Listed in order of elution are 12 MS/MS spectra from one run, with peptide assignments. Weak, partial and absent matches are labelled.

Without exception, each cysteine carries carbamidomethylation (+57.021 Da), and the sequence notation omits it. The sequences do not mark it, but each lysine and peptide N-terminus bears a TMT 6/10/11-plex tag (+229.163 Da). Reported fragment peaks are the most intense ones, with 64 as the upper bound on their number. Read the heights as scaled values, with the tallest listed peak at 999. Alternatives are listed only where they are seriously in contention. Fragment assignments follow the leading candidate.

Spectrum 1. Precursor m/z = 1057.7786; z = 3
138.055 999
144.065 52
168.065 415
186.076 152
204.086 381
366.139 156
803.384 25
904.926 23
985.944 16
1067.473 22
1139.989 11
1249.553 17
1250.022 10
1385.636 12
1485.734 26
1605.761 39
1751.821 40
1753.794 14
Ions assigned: no assignments
Assignment: no confident match

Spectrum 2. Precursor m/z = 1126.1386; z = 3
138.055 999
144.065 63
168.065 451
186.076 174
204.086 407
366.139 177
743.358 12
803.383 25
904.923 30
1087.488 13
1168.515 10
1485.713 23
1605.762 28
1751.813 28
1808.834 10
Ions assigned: no assignments
Assignment: no peptide assigned

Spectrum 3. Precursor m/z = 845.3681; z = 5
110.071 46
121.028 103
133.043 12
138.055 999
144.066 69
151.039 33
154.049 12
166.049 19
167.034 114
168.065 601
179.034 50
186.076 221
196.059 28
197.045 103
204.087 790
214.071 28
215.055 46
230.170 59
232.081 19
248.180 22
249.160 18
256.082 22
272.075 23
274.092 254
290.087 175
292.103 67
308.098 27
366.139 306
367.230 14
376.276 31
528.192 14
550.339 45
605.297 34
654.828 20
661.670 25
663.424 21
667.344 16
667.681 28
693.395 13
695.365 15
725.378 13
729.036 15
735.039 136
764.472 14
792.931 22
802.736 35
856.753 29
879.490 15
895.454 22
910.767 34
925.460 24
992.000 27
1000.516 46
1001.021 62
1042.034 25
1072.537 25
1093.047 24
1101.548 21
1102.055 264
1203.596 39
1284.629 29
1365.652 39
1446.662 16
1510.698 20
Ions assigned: 110.071 -> imm H, 138.055 -> ox HexNAc fragment, 144.066 -> ox HexNAc fragment, 168.065 -> ox HexNAc-2H2O, 186.076 -> ox HexNAc-H2O, 204.087 -> ox HexNAc, 230.170 -> whole tag, 274.092 -> ox NeuAc-H2O, 290.087 -> ox NeuGc-H2O, 292.103 -> ox NeuAc, 308.098 -> ox NeuGc, 366.139 -> ox HexHexNAc, 367.230 -> b1, 376.276 -> y1, 528.192 -> ox Hex2HexNAc, 605.297 -> b8(2+), 654.828 -> b9(2+), 667.344 -> Y0(3+), 667.681 -> Y0(3+) iso1, 725.378 -> b4, 735.039 -> Y1(3+), 802.736 -> Y2(3+), 856.753 -> Y3(3+), 910.767 -> Y4(3+), 925.460 -> b6, 1000.516 -> Y0(2+), 1001.021 -> Y0(2+) iso1, 1072.537 -> b7, 1102.055 -> Y1(2+), 1203.596 -> Y2(2+), 1284.629 -> Y3(2+), 1365.652 -> Y4(2+)
Assignment: HTEQAEFHVSDN[Glycan:HexNAc4Hex5NeuAc1NeuGc1]K picked at isotope +2, probability 90%

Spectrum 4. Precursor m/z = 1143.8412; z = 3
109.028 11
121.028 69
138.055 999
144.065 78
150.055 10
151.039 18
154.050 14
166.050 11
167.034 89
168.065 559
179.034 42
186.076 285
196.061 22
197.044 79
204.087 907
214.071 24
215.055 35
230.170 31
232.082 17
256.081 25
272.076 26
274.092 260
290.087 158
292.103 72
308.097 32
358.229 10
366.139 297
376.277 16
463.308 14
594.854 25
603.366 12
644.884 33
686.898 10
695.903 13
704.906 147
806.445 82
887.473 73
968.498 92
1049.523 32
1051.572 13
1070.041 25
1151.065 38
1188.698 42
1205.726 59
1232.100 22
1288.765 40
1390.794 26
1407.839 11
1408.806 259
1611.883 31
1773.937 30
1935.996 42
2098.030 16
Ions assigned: 138.055 -> ox HexNAc fragment, 144.065 -> ox HexNAc fragment, 168.065 -> ox HexNAc-2H2O, 186.076 -> ox HexNAc-H2O, 204.087 -> ox HexNAc, 230.170 -> whole tag, 358.229 -> b1, 366.139 -> ox HexHexNAc, 376.277 -> y1, 463.308 -> y2, 603.366 -> Y0(2+), 704.906 -> Y1(2+), 806.445 -> Y2(2+), 887.473 -> Y3(2+), 968.498 -> Y4(2+), 1049.523 -> Y5(2+), 1205.726 -> Y0, 1408.806 -> Y1, 1611.883 -> Y2, 1773.937 -> Y3, 1935.996 -> Y4, 2098.030 -> Y5
Assignment: QNGTLSK with an N-glycan of about 2223 Da, composition not settled, taking the precursor as the M+1 isotope peak, probability 90%

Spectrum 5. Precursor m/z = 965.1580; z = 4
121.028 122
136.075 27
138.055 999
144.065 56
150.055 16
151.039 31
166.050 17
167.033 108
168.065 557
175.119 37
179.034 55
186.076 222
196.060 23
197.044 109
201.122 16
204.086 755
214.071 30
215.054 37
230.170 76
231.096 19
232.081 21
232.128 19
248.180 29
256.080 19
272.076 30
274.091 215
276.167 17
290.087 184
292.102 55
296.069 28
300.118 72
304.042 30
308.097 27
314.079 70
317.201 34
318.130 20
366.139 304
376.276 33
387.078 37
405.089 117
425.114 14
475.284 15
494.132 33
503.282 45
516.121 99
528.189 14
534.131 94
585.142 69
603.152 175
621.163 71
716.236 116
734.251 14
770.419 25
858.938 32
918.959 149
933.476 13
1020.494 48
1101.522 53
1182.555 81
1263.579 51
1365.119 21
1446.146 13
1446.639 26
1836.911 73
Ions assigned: 138.055 -> ox HexNAc fragment, 144.065 -> ox HexNAc fragment, 168.065 -> ox HexNAc-2H2O, 175.119 -> y1, 186.076 -> ox HexNAc-H2O, 204.086 -> ox HexNAc, 230.170 -> whole tag, 317.201 -> b1, 366.139 -> ox HexHexNAc, 475.284 -> a2, 503.282 -> b2, 528.189 -> ox Hex2HexNAc, 918.959 -> Y1(2+), 1020.494 -> Y2(2+), 1101.522 -> b8, 1182.555 -> Y4(2+), 1263.579 -> Y5(2+), 1836.911 -> Y1
Assignment: SWPAVGNCSSAIR, glycosylated (about 2223 Da of glycan, composition uncertain), taking the precursor as the M+1 isotope peak, probability 90%

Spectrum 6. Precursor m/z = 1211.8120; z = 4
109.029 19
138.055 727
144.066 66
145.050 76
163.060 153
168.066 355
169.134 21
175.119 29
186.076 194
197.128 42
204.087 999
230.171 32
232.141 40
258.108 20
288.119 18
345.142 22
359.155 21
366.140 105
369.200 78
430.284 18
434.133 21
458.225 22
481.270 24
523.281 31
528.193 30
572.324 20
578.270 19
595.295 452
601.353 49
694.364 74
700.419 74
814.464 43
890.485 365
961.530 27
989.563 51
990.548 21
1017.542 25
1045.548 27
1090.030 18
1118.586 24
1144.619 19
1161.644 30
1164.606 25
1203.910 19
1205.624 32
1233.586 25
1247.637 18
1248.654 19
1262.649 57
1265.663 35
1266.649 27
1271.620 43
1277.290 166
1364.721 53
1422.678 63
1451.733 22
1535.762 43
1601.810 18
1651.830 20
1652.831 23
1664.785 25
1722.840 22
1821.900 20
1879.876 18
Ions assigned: no assignments
Assignment: no reliable match

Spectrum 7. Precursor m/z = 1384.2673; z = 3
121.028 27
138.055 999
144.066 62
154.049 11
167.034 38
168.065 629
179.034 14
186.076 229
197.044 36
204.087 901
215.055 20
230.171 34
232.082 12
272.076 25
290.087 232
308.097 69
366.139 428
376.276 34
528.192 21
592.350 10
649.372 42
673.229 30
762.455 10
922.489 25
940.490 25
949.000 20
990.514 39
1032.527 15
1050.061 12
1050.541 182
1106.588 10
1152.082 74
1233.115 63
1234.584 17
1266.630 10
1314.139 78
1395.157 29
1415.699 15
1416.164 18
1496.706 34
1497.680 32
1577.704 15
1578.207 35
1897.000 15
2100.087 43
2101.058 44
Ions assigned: 138.055 -> ox HexNAc fragment, 144.066 -> ox HexNAc fragment, 168.065 -> ox HexNAc-2H2O, 186.076 -> ox HexNAc-H2O, 204.087 -> ox HexNAc, 230.171 -> whole tag, 290.087 -> ox NeuGc-H2O, 308.097 -> ox NeuGc, 366.139 -> ox HexHexNAc, 376.276 -> y1, 528.192 -> ox Hex2HexNAc, 592.350 -> y3, 649.372 -> y4, 762.455 -> y5, 922.489 -> y6, 949.000 -> Y0(2+), 1050.541 -> Y1(2+), 1152.082 -> Y2(2+), 1233.115 -> Y3(2+), 1266.630 -> y9, 1314.139 -> Y4(2+), 1395.157 -> Y5(2+), 1897.000 -> Y0, 2100.087 -> Y1
Assignment: N[Glycan:HexNAc4Hex7NeuGc1]SSLCALCIGSEK, probability 90%

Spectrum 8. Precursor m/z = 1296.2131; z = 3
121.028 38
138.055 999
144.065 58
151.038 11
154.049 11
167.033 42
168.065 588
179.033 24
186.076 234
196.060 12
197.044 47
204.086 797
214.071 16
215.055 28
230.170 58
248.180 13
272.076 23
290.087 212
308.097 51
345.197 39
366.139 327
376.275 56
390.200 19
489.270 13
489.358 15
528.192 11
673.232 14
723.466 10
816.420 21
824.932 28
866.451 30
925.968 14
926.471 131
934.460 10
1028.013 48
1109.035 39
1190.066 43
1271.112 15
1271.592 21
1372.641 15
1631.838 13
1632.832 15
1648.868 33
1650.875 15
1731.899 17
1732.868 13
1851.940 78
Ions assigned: 138.055 -> ox HexNAc fragment, 144.065 -> ox HexNAc fragment, 168.065 -> ox HexNAc-2H2O, 186.076 -> ox HexNAc-H2O, 204.086 -> ox HexNAc, 230.170 -> whole tag, 290.087 -> ox NeuGc-H2O, 308.097 -> ox NeuGc, 366.139 -> ox HexHexNAc, 376.275 -> y1, 390.200 -> b1, 489.270 -> b2, 489.358 -> y2, 528.192 -> ox Hex2HexNAc, 723.466 -> y4, 824.932 -> Y0(2+), 866.451 -> y5-NH3, 926.471 -> Y1(2+), 1028.013 -> Y2(2+), 1109.035 -> Y3(2+), 1190.066 -> Y4(2+), 1271.112 -> Y5(2+), 1648.868 -> Y0, 1851.940 -> Y1
Assignment: CVYN[Glycan:HexNAc4Hex5NeuGc2]CSFIK picked at isotope +1, probability 90%

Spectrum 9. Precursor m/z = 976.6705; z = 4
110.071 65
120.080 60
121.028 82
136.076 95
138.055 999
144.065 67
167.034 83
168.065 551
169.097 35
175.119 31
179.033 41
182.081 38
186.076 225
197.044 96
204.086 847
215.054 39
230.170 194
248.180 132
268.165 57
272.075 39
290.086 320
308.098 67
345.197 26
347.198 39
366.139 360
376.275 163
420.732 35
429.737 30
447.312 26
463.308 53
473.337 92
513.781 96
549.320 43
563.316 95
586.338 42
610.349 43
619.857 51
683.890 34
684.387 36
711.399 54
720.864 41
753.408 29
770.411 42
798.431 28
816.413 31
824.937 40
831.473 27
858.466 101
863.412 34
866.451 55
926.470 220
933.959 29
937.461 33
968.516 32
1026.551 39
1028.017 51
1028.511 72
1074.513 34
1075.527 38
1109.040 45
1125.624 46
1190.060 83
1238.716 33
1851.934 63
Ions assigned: 138.055 -> ox HexNAc fragment, 144.065 -> ox HexNAc fragment, 168.065 -> ox HexNAc-2H2O, 175.119 -> y1, 186.076 -> ox HexNAc-H2O, 204.086 -> ox HexNAc, 230.170 -> whole tag, 268.165 -> PLG internal, 290.086 -> ox NeuGc-H2O, 308.098 -> ox NeuGc, 366.139 -> ox HexHexNAc, 586.338 -> y6, 753.408 -> b5-H2O, 824.937 -> Y1+Fuc(2+), 858.466 -> b6, 926.470 -> Y2+Fuc(2+), 1125.624 -> b9, 1851.934 -> Y2+Fuc
Assignment: LEQN[Glycan:HexNAc5Hex7Fuc1NeuGc1]GSPLGR picked at isotope +1, probability 90%

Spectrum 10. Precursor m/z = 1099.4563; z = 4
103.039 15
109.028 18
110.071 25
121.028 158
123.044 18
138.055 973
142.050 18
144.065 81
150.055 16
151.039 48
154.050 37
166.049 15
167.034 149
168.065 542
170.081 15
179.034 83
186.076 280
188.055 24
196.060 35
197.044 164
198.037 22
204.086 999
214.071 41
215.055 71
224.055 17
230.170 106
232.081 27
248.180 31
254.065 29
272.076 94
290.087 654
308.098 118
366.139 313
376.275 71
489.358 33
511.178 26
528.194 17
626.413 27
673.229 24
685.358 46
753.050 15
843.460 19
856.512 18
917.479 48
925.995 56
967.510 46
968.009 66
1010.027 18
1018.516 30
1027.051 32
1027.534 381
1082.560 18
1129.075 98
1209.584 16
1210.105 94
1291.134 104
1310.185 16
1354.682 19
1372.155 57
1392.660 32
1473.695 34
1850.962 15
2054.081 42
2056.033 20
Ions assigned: 110.071 -> imm H, 138.055 -> ox HexNAc fragment, 144.065 -> ox HexNAc fragment, 168.065 -> ox HexNAc-2H2O, 186.076 -> ox HexNAc-H2O, 204.086 -> ox HexNAc, 230.170 -> whole tag, 290.087 -> ox NeuGc-H2O, 308.098 -> ox NeuGc, 366.139 -> ox HexHexNAc, 376.275 -> y1, 489.358 -> y2, 528.194 -> ox Hex2HexNAc, 626.413 -> y3, 685.358 -> Y1(3+), 753.050 -> Y2(3+), 856.512 -> y5, 925.995 -> Y0(2+), 1027.534 -> Y1(2+), 1129.075 -> Y2(2+), 1210.105 -> Y3(2+), 1291.134 -> Y4(2+), 1372.155 -> Y5(2+), 1850.962 -> Y0, 2054.081 -> Y1
Assignment: NENFNFTEHLK carrying about 2544 Da of N-glycan of unsettled composition, probability 90%

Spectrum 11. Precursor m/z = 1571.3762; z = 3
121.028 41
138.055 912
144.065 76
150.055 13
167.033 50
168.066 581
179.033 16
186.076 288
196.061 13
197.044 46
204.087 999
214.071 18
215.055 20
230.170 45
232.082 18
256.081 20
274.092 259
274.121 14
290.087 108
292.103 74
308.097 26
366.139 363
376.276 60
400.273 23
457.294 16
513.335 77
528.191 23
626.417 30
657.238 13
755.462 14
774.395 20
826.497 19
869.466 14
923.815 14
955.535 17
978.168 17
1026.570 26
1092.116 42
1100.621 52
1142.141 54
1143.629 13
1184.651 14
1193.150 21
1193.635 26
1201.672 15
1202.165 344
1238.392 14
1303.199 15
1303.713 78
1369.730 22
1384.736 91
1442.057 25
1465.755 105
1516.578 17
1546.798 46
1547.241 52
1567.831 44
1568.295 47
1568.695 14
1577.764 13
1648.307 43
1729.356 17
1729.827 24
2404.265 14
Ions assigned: 138.055 -> ox HexNAc fragment, 144.065 -> ox HexNAc fragment, 168.066 -> ox HexNAc-2H2O, 186.076 -> ox HexNAc-H2O, 204.087 -> ox HexNAc, 230.170 -> whole tag, 274.092 -> ox NeuAc-H2O, 290.087 -> ox NeuGc-H2O, 292.103 -> ox NeuAc, 308.097 -> ox NeuGc, 366.139 -> ox HexHexNAc, 376.276 -> y1, 400.273 -> b2, 457.294 -> b3, 513.335 -> y2, 528.191 -> ox Hex2HexNAc, 626.417 -> y3, 657.238 -> ox HexHexNAcNeuAc, 755.462 -> y4, 826.497 -> y5, 869.466 -> Y2(3+), 955.535 -> y6, 1026.570 -> y7, 1100.621 -> Y0(2+), 1202.165 -> Y1(2+), 1303.713 -> Y2(2+), 1369.730 -> y10, 1384.736 -> Y3(2+), 1465.755 -> Y4(2+), 1546.798 -> Y5(2+)
Assignment: GLGFN[Glycan:HexNAc4Hex5NeuAc2NeuGc1]LTELAEAEIHK, probability 90%

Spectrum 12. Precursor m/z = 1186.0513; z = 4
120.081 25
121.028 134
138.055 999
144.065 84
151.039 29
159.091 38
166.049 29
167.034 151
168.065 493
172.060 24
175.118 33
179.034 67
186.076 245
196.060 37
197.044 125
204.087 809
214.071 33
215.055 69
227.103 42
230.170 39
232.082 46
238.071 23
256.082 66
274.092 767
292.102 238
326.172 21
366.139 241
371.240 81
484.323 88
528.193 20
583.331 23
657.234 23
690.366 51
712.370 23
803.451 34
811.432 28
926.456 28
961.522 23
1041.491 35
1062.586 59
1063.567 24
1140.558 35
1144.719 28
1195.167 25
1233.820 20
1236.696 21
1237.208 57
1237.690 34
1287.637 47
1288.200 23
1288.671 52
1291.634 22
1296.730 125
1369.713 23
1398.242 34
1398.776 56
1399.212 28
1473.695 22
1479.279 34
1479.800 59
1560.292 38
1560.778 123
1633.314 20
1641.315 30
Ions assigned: no assignments
Assignment: no confident match

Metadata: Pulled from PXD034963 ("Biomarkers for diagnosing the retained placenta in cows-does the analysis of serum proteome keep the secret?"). Source species: Bos taurus. Experimental condition: material: serum; time: 12-24 h after calving; mixed groups: retained placenta and physiologic puerperium samples plus pooled internal standard. Cleavage enzyme: trypsin. The instrument used was Q Exactive.